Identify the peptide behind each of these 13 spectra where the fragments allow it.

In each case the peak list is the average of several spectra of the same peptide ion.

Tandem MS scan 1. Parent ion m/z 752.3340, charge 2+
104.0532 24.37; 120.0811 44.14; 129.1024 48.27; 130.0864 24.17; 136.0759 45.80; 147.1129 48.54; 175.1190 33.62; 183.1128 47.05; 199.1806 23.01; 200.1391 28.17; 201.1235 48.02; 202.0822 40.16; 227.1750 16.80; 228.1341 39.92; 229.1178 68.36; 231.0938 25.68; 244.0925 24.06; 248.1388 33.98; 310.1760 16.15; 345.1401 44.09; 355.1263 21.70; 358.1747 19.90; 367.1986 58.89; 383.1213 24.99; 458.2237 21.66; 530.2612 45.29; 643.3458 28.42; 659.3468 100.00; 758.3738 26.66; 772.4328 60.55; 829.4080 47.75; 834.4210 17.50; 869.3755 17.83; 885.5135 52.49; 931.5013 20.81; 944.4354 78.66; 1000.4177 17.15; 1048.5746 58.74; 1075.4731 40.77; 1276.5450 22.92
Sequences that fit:
- QFVEMMNNYAEK (75%)
- QVFEMMNNYAEK (15%)
The order of two neighbouring residues is in doubt.
Labelled peaks for the leading candidate: 147.1129 is y_1, 869.3755 is y_7, 1000.4177 is y_8, 129.1024 is y_1-H2O, 130.0864 is y_1-NH3, 358.1747 is b_3-NH3, 248.1388 is a_2, 104.0532 is Imm-M, 120.0811 is Imm-F, 136.0759 is Imm-Y

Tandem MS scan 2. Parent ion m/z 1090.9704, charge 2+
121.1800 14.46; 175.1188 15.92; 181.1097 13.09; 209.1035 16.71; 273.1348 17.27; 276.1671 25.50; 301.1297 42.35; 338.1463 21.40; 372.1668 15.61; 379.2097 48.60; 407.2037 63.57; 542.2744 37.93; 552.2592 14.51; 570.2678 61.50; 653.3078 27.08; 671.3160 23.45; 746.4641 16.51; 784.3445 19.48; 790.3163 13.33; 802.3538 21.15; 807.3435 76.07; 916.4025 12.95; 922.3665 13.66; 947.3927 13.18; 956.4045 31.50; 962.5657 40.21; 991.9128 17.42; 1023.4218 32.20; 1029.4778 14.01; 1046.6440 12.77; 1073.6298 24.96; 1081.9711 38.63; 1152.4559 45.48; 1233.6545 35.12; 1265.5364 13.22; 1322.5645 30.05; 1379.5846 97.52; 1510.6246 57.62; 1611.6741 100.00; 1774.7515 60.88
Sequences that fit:
- PTAHYTMGGIETDQNC(cam)ETR (99%)
Labelled peaks: 175.1188 is y_1, 276.1671 is y_2, 807.3435 is y_6, 922.3665 is y_7, 1023.4218 is y_8, 1152.4559 is y_9, 1265.5364 is y_10, 1322.5645 is y_11, 1379.5846 is y_12, 1510.6246 is y_13, 1611.6741 is y_14, 1774.7515 is y_15, 956.4045 is y_16++, 991.9128 is y_17++, 407.2037 is b_4, 570.2678 is b_5, 671.3160 is b_6, 802.3538 is b_7, 916.4025 is b_9, 1029.4778 is b_10, 790.3163 is y_6-NH3, 947.3927 is y_16-H2O++, 552.2592 is b_5-H2O, 653.3078 is b_6-H2O, 784.3445 is b_7-H2O, 379.2097 is a_4, 542.2744 is a_5, 1081.9711 is prec-H2O++, 181.1097 is int AH-CO, 209.1035 is int AH, 273.1348 is int HY-CO, 301.1297 is int HY, 372.1668 is int AHY

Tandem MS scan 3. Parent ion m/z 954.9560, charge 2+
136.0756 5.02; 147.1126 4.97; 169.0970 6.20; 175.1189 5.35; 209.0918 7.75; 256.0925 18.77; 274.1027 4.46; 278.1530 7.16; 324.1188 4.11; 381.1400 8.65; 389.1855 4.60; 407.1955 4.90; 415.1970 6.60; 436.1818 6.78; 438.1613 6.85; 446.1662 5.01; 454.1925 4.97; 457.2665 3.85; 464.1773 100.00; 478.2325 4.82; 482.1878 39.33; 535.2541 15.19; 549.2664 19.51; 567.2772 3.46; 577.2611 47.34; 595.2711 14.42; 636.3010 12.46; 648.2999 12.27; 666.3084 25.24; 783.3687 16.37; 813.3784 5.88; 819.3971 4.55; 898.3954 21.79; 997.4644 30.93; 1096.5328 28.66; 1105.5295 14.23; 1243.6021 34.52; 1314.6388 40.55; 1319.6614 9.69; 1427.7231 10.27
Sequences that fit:
- Q(pyro)PDGTIAFVVDFTGAEMK (99%)
Labelled peaks: 147.1126 is y_1, 278.1530 is y_2, 407.1955 is y_3, 478.2325 is y_4, 535.2541 is y_5, 636.3010 is y_6, 783.3687 is y_7, 898.3954 is y_8, 997.4644 is y_9, 1096.5328 is y_10, 1243.6021 is y_11, 1314.6388 is y_12, 1427.7231 is y_13, 209.0918 is b_2, 324.1188 is b_3, 381.1400 is b_4, 482.1878 is b_5, 595.2711 is b_6, 666.3084 is b_7, 813.3784 is b_8, 389.1855 is y_3-H2O, 464.1773 is b_5-H2O, 577.2611 is b_6-H2O, 648.2999 is b_7-H2O, 454.1925 is a_5, 567.2772 is a_6, 256.0925 is int DGT-H2O, 274.1027 is int DGT

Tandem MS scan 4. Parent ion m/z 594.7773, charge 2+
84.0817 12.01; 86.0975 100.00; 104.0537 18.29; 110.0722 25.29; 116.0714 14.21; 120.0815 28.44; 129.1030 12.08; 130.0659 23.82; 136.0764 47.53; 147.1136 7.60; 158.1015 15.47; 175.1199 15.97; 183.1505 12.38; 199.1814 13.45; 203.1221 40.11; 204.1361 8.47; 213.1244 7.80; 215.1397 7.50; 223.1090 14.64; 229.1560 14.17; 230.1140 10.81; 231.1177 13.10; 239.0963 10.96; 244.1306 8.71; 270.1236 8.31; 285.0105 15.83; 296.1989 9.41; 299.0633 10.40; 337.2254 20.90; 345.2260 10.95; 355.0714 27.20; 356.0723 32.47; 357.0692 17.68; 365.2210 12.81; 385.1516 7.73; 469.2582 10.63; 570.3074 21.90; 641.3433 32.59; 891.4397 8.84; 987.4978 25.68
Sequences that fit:
- Q(pyro)WSYATFFR (99%)
Labelled peaks: 175.1199 is y_1, 469.2582 is y_3, 570.3074 is y_4, 641.3433 is y_5, 891.4397 is y_7, 385.1516 is b_3, 270.1236 is a_2, 120.0815 is Imm-F, 136.0764 is Imm-Y

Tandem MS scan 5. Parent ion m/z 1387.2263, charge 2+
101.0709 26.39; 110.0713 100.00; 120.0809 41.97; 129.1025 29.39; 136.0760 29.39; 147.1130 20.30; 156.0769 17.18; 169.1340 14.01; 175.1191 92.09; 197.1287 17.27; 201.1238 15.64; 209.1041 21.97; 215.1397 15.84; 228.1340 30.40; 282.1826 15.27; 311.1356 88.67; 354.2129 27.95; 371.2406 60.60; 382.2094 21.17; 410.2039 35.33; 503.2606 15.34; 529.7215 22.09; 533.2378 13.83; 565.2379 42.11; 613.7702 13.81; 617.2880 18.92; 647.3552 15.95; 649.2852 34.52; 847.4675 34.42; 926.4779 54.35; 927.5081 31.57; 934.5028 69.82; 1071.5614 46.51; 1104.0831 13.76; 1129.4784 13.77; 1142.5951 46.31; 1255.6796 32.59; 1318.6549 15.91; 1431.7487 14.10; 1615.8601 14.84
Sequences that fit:
- QAQVVM(ox)HDQAPALIIAHSTVFEPVR (90%)
Labelled peaks: 175.1191 is y_1, 371.2406 is y_3, 647.3552 is y_5, 847.4675 is y_7, 934.5028 is y_8, 1071.5614 is y_9, 1142.5951 is y_10, 1255.6796 is y_11, 354.2129 is y_3-NH3, 311.1356 is b_3-NH3, 410.2039 is b_4-NH3, 101.0709 is a_1, 169.1340 is int PV-CO, 197.1287 is int PV, 201.1238 is int TV, 209.1041 is int AH, 228.1340 is int QV, 282.1826 is int PAL, 110.0713 is Imm-H, 120.0809 is Imm-F

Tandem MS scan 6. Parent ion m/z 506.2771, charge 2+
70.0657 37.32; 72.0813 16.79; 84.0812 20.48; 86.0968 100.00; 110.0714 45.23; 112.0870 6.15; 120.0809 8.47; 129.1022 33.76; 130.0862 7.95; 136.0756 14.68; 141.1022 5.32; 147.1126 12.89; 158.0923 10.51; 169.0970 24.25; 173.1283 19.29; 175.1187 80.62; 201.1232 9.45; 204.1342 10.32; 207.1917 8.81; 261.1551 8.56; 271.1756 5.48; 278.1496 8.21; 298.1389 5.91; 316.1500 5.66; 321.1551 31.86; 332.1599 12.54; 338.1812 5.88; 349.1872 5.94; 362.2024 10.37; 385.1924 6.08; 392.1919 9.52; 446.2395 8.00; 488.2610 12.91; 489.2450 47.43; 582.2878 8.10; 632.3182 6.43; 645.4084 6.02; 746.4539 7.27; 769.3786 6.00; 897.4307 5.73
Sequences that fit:
- PPVQSALDGK (60%)
- another sequence or form (40%)
Labelled peaks: 147.1126 is y_1, 204.1342 is y_2, 129.1022 is y_1-H2O, 130.0862 is y_1-NH3, 70.0657 is Imm-P, 72.0813 is Imm-V, 84.0812 is Imm-K-NH3, 86.0968 is Imm-L/I

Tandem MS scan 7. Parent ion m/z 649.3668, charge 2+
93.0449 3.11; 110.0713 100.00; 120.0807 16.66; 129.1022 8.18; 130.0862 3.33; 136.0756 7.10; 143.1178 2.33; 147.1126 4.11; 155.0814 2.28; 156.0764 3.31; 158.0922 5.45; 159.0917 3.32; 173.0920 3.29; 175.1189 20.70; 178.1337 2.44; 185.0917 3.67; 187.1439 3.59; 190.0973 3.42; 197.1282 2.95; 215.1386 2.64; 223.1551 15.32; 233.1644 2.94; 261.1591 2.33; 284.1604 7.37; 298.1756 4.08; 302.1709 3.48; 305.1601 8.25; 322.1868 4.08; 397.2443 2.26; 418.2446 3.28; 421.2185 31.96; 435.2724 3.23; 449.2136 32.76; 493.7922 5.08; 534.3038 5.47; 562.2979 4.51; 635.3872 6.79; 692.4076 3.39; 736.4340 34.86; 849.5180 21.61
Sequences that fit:
- Q(pyro)SLHITTVIFR (99%)
Labelled peaks: 175.1189 is y_1, 322.1868 is y_2, 435.2724 is y_3, 635.3872 is y_5, 736.4340 is y_6, 849.5180 is y_7, 493.7922 is y_8++, 449.2136 is b_4, 562.2979 is b_5, 158.0922 is y_1-NH3, 305.1601 is y_2-NH3, 418.2446 is y_3-NH3, 284.1604 is a_3, 421.2185 is a_4, 534.3038 is a_5, 187.1439 is int IT-CO, 197.1282 is int IT-H2O, 215.1386 is int IT, 233.1644 is int IF-CO, 261.1591 is int IF, 302.1709 is int TTV, 110.0713 is Imm-H, 120.0807 is Imm-F

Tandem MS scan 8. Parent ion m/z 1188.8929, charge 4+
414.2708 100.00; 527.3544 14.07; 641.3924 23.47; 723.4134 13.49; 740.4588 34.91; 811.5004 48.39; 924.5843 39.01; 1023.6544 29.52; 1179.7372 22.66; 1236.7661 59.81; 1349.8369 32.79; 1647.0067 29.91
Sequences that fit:
- QIIANTVDFGASDAPLSDEKLAQEGLFQFPTVIGGVVLAVNIPGLK (60%)
- another sequence or form (40%)
Labelled peaks: 414.2708 is y_4, 527.3544 is y_5, 641.3924 is y_6, 811.5004 is y_8, 924.5843 is y_9, 1023.6544 is y_10, 1179.7372 is y_12, 1236.7661 is y_13, 1349.8369 is y_14, 1647.0067 is y_17, 723.4134 is b_7-NH3

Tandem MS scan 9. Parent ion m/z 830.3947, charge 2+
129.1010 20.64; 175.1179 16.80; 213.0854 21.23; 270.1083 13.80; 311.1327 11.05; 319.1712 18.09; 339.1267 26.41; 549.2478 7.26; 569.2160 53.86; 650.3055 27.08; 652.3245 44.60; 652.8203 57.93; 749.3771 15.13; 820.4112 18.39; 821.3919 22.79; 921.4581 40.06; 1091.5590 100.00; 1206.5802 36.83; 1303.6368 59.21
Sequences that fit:
- PN(deam)GSPN(deam)GITAVTTESGR (99%)
Labelled peaks: 175.1179 is y_1, 319.1712 is y_3, 650.3055 is y_6, 749.3771 is y_7, 820.4112 is y_8, 921.4581 is y_9, 1091.5590 is y_11, 1206.5802 is y_12, 1303.6368 is y_13, 652.3245 is y_13++, 213.0854 is b_2, 270.1083 is b_3, 569.2160 is b_6, 339.1267 is b_4-H2O, 821.3919 is prec-H2O++, 652.8203 is y_13++ M+1

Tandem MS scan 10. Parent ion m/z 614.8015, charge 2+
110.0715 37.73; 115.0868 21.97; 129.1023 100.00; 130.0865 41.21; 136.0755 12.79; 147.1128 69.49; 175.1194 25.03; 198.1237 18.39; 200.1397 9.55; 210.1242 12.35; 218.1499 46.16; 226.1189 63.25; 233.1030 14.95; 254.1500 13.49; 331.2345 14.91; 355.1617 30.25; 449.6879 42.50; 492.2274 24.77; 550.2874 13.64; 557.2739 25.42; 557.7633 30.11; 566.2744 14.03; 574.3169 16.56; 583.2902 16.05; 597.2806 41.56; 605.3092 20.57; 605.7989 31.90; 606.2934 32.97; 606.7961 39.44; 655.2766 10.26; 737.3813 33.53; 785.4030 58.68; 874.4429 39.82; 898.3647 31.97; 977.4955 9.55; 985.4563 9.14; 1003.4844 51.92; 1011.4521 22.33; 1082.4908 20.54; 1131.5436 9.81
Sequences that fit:
- PQEHYNELAK (99%)
Labelled peaks: 147.1128 is y_1, 218.1499 is y_2, 331.2345 is y_3, 574.3169 is y_5, 737.3813 is y_6, 874.4429 is y_7, 1003.4844 is y_8, 1131.5436 is y_9, 566.2744 is y_9++, 226.1189 is b_2, 355.1617 is b_3, 898.3647 is b_7, 449.6879 is b_7++, 1011.4521 is b_8, 1082.4908 is b_9, 129.1023 is y_1-H2O, 130.0865 is y_1-NH3, 200.1397 is y_2-H2O, 557.7633 is y_9-NH3++, 198.1237 is a_2, 605.7989 is prec-H2O++, 606.2934 is prec-NH3++, 110.0715 is Imm-H, 136.0755 is Imm-Y, 606.7961 is prec-NH3++ M+1

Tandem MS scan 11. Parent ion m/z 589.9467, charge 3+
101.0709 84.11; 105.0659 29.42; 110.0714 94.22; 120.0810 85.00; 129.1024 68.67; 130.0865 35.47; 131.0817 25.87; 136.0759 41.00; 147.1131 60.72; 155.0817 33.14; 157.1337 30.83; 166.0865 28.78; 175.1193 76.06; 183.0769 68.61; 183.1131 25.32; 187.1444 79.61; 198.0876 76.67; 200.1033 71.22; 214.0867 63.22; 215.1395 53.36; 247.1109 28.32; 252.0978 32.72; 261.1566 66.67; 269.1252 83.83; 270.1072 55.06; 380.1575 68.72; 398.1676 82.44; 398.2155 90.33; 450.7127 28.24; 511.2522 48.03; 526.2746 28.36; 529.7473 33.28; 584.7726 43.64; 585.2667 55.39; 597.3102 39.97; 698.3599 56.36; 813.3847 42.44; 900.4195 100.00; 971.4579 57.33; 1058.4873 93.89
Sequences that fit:
- Q(pyro)ASQLAQSASDTAQHGGK (99%)
Labelled peaks: 147.1131 is y_1, 261.1566 is y_3, 131.0817 is y_3++, 398.2155 is y_4, 526.2746 is y_5, 597.3102 is y_6, 698.3599 is y_7, 813.3847 is y_8, 900.4195 is y_9, 450.7127 is y_9++, 971.4579 is y_10, 1058.4873 is y_11, 529.7473 is y_11++, 183.0769 is b_2, 270.1072 is b_3, 398.1676 is b_4, 511.2522 is b_5, 129.1024 is y_1-H2O, 130.0865 is y_1-NH3, 584.7726 is y_12-H2O++, 585.2667 is y_12-NH3++, 252.0978 is b_3-H2O, 380.1575 is b_4-H2O, 155.0817 is a_2, 200.1033 is int AQ, 101.0709 is Imm-Q, 110.0714 is Imm-H

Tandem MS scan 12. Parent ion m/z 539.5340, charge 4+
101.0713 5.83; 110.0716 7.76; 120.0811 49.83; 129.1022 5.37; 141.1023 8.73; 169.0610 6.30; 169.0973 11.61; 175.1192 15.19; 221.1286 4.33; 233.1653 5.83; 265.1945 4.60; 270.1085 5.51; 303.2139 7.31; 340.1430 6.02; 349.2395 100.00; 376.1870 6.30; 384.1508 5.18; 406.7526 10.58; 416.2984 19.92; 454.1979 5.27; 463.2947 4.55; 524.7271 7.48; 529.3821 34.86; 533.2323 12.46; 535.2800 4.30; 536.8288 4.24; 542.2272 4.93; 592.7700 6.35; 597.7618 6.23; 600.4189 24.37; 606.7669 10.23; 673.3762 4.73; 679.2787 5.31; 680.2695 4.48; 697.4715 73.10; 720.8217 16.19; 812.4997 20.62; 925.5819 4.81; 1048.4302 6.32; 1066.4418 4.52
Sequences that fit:
- QGTDTGHLN(deam)GTFLDPALIKR (99%)
Labelled peaks: 175.1192 is y_1, 303.2139 is y_2, 416.2984 is y_3, 529.3821 is y_4, 265.1945 is y_4++, 600.4189 is y_5, 697.4715 is y_6, 349.2395 is y_6++, 233.1653 is y_6+++, 812.4997 is y_7, 406.7526 is y_7++, 925.5819 is y_8, 463.2947 is y_8++, 536.8288 is y_9++, 673.3762 is y_12++, 169.0610 is b_2-NH3, 270.1085 is b_3-NH3, 384.1508 is b_4-H2O, 679.2787 is b_7-H2O, 680.2695 is b_7-NH3, 340.1430 is b_7-H2O++, 454.1979 is b_9-H2O++, 1066.4418 is b_11-NH3, 533.2323 is b_11-H2O++, 606.7669 is b_12-H2O++, 720.8217 is b_14-H2O++, 101.0713 is a_1, 535.2800 is prec-NH3++++, 141.1023 is int PA-CO, 169.0973 is int PA, 376.1870 is int FLD, 110.0716 is Imm-H, 120.0811 is Imm-F

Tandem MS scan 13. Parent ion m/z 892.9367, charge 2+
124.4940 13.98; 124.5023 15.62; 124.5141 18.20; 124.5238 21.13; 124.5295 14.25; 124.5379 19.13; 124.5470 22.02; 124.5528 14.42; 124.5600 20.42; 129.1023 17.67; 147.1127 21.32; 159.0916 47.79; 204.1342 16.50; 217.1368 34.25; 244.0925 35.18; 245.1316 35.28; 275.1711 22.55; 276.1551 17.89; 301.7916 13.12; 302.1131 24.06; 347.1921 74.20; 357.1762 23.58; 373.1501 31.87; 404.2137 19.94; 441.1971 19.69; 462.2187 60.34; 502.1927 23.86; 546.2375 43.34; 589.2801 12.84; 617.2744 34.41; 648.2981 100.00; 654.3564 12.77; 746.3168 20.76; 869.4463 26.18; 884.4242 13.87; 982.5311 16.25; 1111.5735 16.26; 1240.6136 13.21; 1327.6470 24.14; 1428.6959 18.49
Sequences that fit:
- QDLTSEEITNHIEAGK (99%)
Labelled peaks: 147.1127 is y_1, 204.1342 is y_2, 275.1711 is y_3, 404.2137 is y_4, 654.3564 is y_6, 869.4463 is y_8, 982.5311 is y_9, 1111.5735 is y_10, 1240.6136 is y_11, 1327.6470 is y_12, 1428.6959 is y_13, 244.0925 is b_2, 357.1762 is b_3, 129.1023 is y_1-H2O, 441.1971 is b_4-NH3, 884.4242 is prec-NH3++

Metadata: The sample was sourced from Escherichia coli. Fragmented using HCD.